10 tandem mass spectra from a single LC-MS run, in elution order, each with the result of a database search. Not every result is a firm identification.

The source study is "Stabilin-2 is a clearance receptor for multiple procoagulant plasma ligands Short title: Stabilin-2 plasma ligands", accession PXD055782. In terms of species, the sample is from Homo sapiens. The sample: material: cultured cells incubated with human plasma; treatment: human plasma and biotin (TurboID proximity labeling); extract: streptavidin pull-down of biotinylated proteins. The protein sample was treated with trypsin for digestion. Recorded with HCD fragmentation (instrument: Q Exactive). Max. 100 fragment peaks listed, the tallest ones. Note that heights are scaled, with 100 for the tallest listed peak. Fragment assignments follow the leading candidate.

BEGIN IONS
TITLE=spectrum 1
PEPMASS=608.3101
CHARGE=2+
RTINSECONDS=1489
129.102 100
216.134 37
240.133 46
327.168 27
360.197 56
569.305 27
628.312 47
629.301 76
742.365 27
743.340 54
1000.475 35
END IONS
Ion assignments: 360.197 y3, 629.301 y6, 743.340 y7, 1000.475 y9, 216.134 b2, 327.168 b3-18, 569.305 b5-18
Leading candidate: SKEKNPGN[+0.9840]QGR
Probability correct: 80%
Not ruled out: SKEKN[+0.9840]PGNQGR (5%)

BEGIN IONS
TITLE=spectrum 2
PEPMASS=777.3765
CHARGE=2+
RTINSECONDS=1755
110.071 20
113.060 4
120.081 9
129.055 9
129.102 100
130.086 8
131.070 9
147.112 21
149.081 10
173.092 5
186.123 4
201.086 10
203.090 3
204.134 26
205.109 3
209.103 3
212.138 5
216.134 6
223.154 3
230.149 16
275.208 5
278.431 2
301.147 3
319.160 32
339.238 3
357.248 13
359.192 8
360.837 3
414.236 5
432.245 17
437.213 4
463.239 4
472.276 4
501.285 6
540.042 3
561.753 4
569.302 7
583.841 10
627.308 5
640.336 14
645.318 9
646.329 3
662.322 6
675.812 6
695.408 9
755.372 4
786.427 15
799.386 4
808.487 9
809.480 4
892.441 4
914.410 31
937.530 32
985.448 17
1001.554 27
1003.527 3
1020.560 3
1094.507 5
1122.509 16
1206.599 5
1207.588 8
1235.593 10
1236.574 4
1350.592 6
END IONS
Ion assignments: 147.112 y1, 204.134 y2, 319.160 y3, 432.245 y4, 569.302 y5, 640.336 y6, 755.372 y7, 892.441 y8, 1206.599 y11, 201.086 b2, 662.322 b6, 799.386 b7, 914.410 b8, 985.448 b9, 1122.509 b10, 561.753 b10^2+, 1235.593 b11, 1350.592 b12, 675.812 b12^2+, 129.102 y1-18, 130.086 y1-17, 186.123 y2-18, 301.147 y3-18, 414.236 y4-18, 173.092 a2, 1094.507 a10, 1207.588 a11, 209.103 int(AH), 437.213 int(DAHL), 110.071 Imm-H, 120.081 Imm-F
Leading candidate: AEFTGRHDAHLN[+0.9840]GK
Probability correct: 99%
Not ruled out: -
Modifications: deamidation on N12
Precursor error: +0.1 ppm
Cleavages seen: 10 of 13
Stretches of unproven order: A1-E2, T4-R6

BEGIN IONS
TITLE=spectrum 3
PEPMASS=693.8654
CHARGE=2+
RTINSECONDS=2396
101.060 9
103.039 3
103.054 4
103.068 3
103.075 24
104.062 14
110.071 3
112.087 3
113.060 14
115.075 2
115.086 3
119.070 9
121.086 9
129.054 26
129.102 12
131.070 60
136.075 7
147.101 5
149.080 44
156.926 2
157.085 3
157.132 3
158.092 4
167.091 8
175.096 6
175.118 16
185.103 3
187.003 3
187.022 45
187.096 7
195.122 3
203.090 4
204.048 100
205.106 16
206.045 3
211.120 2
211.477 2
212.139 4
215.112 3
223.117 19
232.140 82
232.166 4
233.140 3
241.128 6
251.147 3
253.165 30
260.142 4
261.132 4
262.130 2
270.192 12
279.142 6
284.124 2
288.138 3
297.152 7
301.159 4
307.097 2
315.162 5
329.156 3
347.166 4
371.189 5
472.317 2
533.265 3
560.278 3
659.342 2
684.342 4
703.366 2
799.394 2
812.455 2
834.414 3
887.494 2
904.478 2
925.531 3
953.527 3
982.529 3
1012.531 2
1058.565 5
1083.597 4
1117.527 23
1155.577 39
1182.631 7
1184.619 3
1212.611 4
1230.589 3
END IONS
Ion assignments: 175.118 y1, 232.140 y2, 347.166 y3, 533.265 y5, 703.366 y7, 834.414 y8, 1117.527 y11, 270.192 b2, 684.342 b6, 371.189 b7^2+, 953.527 b9, 1155.577 b11, 1212.611 b12, 158.092 y1-17, 215.112 y2-17, 329.156 y3-18, 315.162 y6-17^2+, 253.165 b2-17, 925.531 a9, 284.124 int(PGE), 112.087 Imm-R-17
Leading candidate: LRPGEMGIVSN[+0.9840]GR
Probability correct: 99%
Not ruled out: -
Modifications: deamidation on N11
Precursor error: +5.6 ppm
Cleavages seen: 9 of 12
Stretches of unproven order: L1-R2, P3-E5

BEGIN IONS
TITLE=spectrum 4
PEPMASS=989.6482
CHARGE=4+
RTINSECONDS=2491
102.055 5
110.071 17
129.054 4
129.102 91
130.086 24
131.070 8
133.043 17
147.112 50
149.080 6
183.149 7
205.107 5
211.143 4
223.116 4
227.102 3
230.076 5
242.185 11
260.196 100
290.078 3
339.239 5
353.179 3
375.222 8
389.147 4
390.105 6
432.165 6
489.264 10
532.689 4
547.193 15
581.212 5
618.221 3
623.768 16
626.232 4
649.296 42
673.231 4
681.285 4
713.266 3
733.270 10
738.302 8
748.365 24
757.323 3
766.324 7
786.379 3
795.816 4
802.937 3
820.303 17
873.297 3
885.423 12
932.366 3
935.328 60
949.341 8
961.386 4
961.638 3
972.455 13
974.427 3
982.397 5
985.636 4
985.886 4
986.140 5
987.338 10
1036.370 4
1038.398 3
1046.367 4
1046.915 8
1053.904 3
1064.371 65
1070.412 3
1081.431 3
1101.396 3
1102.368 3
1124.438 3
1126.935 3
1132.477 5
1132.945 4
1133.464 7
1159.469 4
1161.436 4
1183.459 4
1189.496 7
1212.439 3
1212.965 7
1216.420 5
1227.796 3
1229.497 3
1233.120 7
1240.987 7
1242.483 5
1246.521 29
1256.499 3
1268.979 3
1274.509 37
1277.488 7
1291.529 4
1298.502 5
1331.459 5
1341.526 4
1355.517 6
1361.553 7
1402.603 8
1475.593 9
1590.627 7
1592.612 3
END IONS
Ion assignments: 147.112 y1, 260.196 y2, 375.222 y3, 489.264 y4, 649.296 y5, 748.365 y6, 885.423 y7, 972.455 y8, 1132.477 y9, 1189.496 y10, 1246.521 y11, 623.768 y11^2+, 1361.553 y12, 681.285 y12^2+, 1475.593 y13, 738.302 y13^2+, 1590.627 y14, 795.816 y14^2+, 932.366 y16^2+, 1053.904 y18^2+, 1132.945 y20^2+, 1212.965 y21^2+, 1277.488 y22^2+, 1341.526 y23^2+, 432.165 b3, 547.193 b4, 733.270 b5, 820.303 b6, 935.328 b7, 1064.371 b8, 532.689 b8^2+, 1161.436 b9, 581.212 b9^2+, 1274.509 b10, 1402.603 b11, 766.324 b12^2+, 982.397 b16^2+, 1046.915 b17^2+, 1126.935 b18^2+, 1240.987 b20^2+, 1355.517 b22^2+, 129.102 y1-18, 130.086 y1-17, 242.185 y2-18, 1229.497 y11-17, 1124.438 y20-17^2+, 1268.979 y22-17^2+, 1046.367 b8-18, 1256.499 b10-18, 757.323 b12-18^2+, 1038.398 b17-17^2+, 1036.370 a8, 183.149 int(PI-28), 211.143 int(PI), 227.102 int(EP), 230.076 int(DN), 290.078 int(EC[+57.0215]), 339.239 int(PIK), 389.147 int(DWS), 390.105 int(C[+57.0215]ND), 102.055 Imm-E, 110.071 Imm-H, 133.043 Imm-C(cam)
Leading candidate: DC[+57.0215]RDWSDEPIKEC[+57.0215]GTNEC[+57.0215]LDNN[+0.9840]GGC[+57.0215]SHVC[+57.0215]NDLK
Probability correct: 98%
Not ruled out: -
Modifications: carbamidomethylation on C2, carbamidomethylation on C13, carbamidomethylation on C18, deamidation on N22, carbamidomethylation on C25 and carbamidomethylation on C29
Precursor error: +0.7 ppm
Cleavages seen: 29 of 32
Stretches of unproven order: D1-R3, G14-T15

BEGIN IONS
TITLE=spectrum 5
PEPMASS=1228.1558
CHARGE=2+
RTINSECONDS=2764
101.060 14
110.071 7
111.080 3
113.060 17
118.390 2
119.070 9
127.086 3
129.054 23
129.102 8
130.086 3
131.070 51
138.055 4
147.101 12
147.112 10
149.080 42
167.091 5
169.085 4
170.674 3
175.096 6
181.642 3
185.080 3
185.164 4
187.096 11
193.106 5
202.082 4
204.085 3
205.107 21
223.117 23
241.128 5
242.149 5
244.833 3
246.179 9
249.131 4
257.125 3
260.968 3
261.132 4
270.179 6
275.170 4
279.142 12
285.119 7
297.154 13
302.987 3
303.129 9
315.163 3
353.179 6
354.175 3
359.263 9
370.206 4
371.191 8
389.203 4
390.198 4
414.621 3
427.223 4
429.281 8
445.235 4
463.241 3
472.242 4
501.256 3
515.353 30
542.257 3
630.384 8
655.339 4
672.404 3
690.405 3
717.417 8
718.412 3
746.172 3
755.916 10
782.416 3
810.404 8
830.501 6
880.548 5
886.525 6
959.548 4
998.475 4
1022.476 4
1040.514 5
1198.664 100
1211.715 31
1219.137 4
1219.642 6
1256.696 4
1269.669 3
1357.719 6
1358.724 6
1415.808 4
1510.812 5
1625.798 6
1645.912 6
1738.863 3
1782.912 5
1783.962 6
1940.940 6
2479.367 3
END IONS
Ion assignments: 147.112 y1, 246.179 y2, 359.263 y3, 515.353 y5, 630.384 y6, 717.417 y7, 830.501 y8, 959.548 y9, 1415.808 y13, 1645.912 y15, 202.082 b2, 303.129 b3, 810.404 b8, 1040.514 b10, 1625.798 b15, 1738.863 b16, 1940.940 b18, 129.102 y1-18, 130.086 y1-17, 285.119 b3-18, 542.257 b6-18, 655.339 b7-18, 1022.476 b10-18, 782.416 a8, 1219.137 p-18^2+, 1219.642 p-17^2+, 270.179 int(GVI), 110.071 Imm-H
Leading candidate: SNTVASLHTEKNTLELSN[+0.9840]GVIVK
Probability correct: 99%
Not ruled out: -
Modifications: deamidation on N18
Precursor error: +0.2 ppm
Cleavages seen: 12 of 22
Stretches of unproven order: S1-N2, V4-H8, T9-E10, K11-L14, G19-V20

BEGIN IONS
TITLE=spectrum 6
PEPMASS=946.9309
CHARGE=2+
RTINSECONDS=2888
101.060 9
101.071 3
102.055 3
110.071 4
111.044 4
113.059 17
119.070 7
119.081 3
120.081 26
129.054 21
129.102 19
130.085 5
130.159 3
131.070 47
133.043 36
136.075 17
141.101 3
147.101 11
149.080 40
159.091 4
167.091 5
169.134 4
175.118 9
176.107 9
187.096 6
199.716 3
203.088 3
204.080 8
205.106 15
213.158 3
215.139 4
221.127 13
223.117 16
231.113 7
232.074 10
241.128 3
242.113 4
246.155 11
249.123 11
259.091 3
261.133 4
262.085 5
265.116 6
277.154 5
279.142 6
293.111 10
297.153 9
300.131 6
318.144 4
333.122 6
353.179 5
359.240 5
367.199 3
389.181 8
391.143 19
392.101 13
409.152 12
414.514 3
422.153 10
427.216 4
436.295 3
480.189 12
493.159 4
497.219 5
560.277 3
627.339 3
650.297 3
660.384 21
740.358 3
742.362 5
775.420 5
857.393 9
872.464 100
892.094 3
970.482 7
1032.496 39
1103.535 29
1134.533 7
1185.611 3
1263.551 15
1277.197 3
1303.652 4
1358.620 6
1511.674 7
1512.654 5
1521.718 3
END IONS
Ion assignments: 627.339 y5, 742.362 y6, 857.393 y7, 970.482 y8, 1358.620 y11, 293.111 b2, 422.153 b3, 129.102 y1-18, 130.085 y1-17, 265.116 a2, 102.055 Imm-E, 110.071 Imm-H, 133.043 Imm-C(cam), 136.075 Imm-Y
Leading candidate: YEEIDC[+57.0215]LIN[+0.9840]DEHTIK
Probability correct: 80%
Not ruled out: -

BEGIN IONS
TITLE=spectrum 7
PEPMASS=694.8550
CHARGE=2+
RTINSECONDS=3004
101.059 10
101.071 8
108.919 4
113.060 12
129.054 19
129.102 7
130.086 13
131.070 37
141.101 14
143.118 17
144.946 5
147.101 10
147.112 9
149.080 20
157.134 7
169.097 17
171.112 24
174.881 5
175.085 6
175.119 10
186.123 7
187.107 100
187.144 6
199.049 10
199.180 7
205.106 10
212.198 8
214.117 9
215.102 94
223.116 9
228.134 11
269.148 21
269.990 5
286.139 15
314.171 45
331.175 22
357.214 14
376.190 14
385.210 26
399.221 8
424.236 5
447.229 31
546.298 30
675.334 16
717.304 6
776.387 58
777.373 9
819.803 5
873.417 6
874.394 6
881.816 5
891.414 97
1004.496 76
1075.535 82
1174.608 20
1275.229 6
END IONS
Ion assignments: 175.119 y1, 376.190 y3, 447.229 y4, 546.298 y5, 675.334 y6, 776.387 y7, 891.414 y8, 1004.496 y9, 1075.535 y10, 1174.608 y11, 215.102 b2, 314.171 b3, 385.210 b4, 874.394 y8-17, 187.107 a2, 357.214 a4, 143.118 int(VA-28), 171.112 int(VA), 399.221 int(VALD)
Leading candidate: N[+0.9840]VVALDTEVASNR
Probability correct: 98%
Not ruled out: -
Modifications: deamidation on N1
Precursor error: +0.8 ppm
Cleavages seen: 10 of 12
Stretches of unproven order: N1-V2, S11-N12

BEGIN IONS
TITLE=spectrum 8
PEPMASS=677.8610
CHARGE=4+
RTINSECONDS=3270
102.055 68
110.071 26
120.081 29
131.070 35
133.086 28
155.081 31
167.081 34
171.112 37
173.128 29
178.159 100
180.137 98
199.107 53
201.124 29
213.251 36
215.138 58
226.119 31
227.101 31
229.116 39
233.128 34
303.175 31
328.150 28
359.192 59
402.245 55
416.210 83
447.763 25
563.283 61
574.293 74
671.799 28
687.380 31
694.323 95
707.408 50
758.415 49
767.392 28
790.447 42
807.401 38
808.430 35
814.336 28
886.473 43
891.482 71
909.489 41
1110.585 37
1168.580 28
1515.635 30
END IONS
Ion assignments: 303.175 y3, 402.245 y4, 574.293 y6, 687.380 y7, 758.415 y8, 886.473 y9, 707.408 b8, 790.447 b9-18, 226.119 int(PGA), 102.055 Imm-E, 110.071 Imm-H
Leading candidate: LPGATPGLTTVEIVTM[+15.9949]SHQALGDVAGR selected as M+1
Probability correct: 80%
Not ruled out: -

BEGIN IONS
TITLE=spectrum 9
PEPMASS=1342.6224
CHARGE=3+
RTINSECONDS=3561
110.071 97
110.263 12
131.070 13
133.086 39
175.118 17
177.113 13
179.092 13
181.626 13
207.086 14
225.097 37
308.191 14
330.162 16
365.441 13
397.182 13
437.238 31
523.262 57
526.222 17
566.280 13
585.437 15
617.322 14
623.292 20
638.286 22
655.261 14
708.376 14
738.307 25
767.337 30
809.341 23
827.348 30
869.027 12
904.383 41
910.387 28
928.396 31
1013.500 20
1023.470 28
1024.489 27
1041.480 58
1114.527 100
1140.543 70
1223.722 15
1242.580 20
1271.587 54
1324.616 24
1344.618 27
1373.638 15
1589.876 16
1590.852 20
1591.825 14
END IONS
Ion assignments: 175.118 y1, 523.262 y4, 638.286 y5, 767.337 y6, 904.383 y7, 1114.527 y9, 1242.580 y10, 1373.638 y11, 225.097 b2, 397.182 b4, 526.222 b5, 655.261 b6, 827.348 b8, 928.396 b9, 1041.480 b10, 1140.543 b11, 1271.587 b12, 207.086 b2-18, 738.307 b7-18, 809.341 b8-18, 910.387 b9-18, 1023.470 b10-18, 1324.616 b13-18, 437.238 int(PPLE), 566.280 int(PPLEE), 110.071 Imm-H
Leading candidate: HSTAEETATLVMAPPLEEGLGGAMEEMQPLHEDNFSR selected as M+1
Probability correct: 90%
Not ruled out: -
Modifications: none
Cleavages seen: 17 of 36
Stretches of unproven order: H1-S2, T3-A4, T7-A8, A13-E26, P29-L30, N34-S36

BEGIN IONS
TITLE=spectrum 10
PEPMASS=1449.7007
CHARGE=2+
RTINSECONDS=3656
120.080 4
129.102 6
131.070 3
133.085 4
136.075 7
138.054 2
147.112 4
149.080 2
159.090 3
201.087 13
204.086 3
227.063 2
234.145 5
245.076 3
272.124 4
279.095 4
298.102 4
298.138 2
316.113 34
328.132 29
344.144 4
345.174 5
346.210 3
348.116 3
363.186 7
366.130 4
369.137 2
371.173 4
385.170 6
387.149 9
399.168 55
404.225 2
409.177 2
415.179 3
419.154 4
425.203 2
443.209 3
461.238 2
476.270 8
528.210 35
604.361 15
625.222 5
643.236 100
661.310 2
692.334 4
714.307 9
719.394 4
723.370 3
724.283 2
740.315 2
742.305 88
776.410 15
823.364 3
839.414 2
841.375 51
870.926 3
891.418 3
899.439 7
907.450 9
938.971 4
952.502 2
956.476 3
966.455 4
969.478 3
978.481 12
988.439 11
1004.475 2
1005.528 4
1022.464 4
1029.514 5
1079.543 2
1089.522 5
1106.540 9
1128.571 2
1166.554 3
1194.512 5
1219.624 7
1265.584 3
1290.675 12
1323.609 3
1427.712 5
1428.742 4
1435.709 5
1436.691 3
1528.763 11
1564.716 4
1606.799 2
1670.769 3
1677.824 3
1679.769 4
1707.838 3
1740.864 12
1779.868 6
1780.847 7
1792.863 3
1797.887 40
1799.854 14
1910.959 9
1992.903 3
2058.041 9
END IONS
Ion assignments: 147.112 y1, 234.145 y2, 363.186 y3, 476.270 y4, 604.361 y5, 719.394 y6, 776.410 y7, 907.450 y8, 978.481 y9, 1106.540 y10, 1219.624 y11, 1290.675 y12, 1427.712 y13, 1528.763 y14, 1740.864 y16, 870.926 y16^2+, 1797.887 y17, 899.439 y17^2+, 1910.959 y18, 2058.041 y19, 1029.514 y19^2+, 1128.571 y21^2+, 328.132 b3, 399.168 b4, 528.210 b5, 643.236 b6, 742.305 b7, 841.375 b8, 988.439 b9, 1679.769 b16, 1792.863 b17, 129.102 y1-18, 345.174 y3-18, 1089.522 y10-17, 1779.868 y17-18, 1780.847 y17-17, 625.222 b6-18, 724.283 b7-18, 823.364 b8-18, 371.173 a4, 714.307 a7, 201.087 int(AE), 227.063 int(ED-18), 245.076 int(ED), 272.124 int(AAE), 298.102 int(AED-18), 316.113 int(AED), 344.144 int(EDV), 346.210 int(VVF), 387.149 int(AAED), 415.179 int(AEDV), 443.209 int(EDVV), 461.238 int(DVVF), 120.080 Imm-F
Leading candidate: C[+39.9949]LAAEDVVFIGPDTHAIQAMGDKIESK
Probability correct: 70%
Not ruled out: -